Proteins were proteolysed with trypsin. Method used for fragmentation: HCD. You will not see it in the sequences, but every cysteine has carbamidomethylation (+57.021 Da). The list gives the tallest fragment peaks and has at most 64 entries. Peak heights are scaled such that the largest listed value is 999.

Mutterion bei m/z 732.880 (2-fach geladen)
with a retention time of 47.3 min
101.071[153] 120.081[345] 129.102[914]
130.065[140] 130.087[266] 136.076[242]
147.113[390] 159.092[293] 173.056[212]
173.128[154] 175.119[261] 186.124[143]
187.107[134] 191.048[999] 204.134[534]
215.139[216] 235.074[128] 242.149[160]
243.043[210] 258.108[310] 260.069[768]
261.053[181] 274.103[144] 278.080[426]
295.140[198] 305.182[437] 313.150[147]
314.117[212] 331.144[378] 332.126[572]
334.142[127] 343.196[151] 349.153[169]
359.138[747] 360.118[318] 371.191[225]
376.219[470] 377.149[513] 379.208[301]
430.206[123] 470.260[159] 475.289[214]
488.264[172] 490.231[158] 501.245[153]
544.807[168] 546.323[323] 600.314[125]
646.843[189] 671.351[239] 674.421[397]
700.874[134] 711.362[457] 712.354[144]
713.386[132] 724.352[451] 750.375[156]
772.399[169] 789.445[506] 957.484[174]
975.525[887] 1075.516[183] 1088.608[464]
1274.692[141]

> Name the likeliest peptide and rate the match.
[+43.0058]-M[+15.9949]SVIWDKAVATGK
P(correct): 0.99
Other contenders: none

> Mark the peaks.
b1 at 191.05 | y1-H2O at 129.10 | y9 at 975.53 | b2-H2O at 260.07 | b3-H2O at 359.14 | y2 at 204.13 | b3 at 377.15 | y8 at 789.45 | y4 at 376.22 | y10 at 1088.61 | y3 at 305.18 | b2 at 278.08 | y7 at 674.42 | y1 at 147.11 | y6 at 546.32 | W immonium at 159.09 | y1-NH3 at 130.09 | y5 at 475.29 | y9(2+) at 488.26 | a3 at 349.15 | y10(2+) at 544.81 | AVA internal at 242.15 | b4 at 490.23 | WDKA internal at 501.25 | AVAT internal at 343.20 | b3-CH4SO at 313.15 | y2-H2O at 186.12 | y2-NH3 at 187.11 | p-CH4SO(2+) at 700.87 | WDK internal at 430.21

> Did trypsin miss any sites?
After K7; 1 in total.

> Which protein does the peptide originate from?
Dihydropyrimidinase-related protein 3 (DPYSL3, Q14195), residues 362 to 374.

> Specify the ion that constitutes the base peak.
The signal at m/z 191.048 corresponds to b1, namely the first residue (M), charge 1+.